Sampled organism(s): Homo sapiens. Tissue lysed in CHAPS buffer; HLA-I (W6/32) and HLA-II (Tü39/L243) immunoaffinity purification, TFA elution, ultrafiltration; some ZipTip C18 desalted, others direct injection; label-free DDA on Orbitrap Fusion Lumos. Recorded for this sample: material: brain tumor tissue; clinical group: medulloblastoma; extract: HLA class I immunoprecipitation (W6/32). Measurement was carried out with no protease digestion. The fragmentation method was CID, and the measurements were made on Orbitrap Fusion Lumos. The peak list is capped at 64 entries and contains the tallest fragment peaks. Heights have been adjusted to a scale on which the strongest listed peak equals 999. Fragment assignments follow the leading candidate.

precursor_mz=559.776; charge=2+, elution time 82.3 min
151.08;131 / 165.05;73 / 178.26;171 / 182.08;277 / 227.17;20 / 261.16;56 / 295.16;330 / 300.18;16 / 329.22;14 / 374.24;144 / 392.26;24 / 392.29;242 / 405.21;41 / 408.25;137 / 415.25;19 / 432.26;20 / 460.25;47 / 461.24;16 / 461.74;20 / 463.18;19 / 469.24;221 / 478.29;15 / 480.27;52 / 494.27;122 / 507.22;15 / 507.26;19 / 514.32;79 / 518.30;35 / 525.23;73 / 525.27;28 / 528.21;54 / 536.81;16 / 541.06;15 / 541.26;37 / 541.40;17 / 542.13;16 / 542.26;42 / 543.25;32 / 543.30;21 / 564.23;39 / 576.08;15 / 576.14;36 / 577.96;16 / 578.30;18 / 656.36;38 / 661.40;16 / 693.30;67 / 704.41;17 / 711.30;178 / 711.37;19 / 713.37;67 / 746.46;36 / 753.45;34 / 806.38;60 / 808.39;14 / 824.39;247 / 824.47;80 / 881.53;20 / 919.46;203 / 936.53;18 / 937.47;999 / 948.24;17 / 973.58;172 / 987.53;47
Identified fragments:
182.08	y1 +Y
295.16	y2 +L
408.25	y3 +L
656.36	y5 +TF
463.18	b4
564.23	b5 +T
711.30	b6 +F
824.39	b7 +L
937.47	b8 +L
693.30	b6-H2O
806.38	b7-H2O
919.46	b8-H2O
227.17	internal-LL
261.16	internal-FL
374.24	internal-FLL
Potential peptides: {"SVM[Oxidation]ETFLLY": "secure, 99%"}
Mods: oxidation on M3; Formula: C52H79N9O16S; Calculated monoisotopic mass: 1117.5365 Da; Matched intensity: 54%; From protein: Mitogen-activated protein kinase kinase kinase 6 (MAP3K6, O95382); Position in protein: 476-484; Precursor neutral mass: 1117.537 Da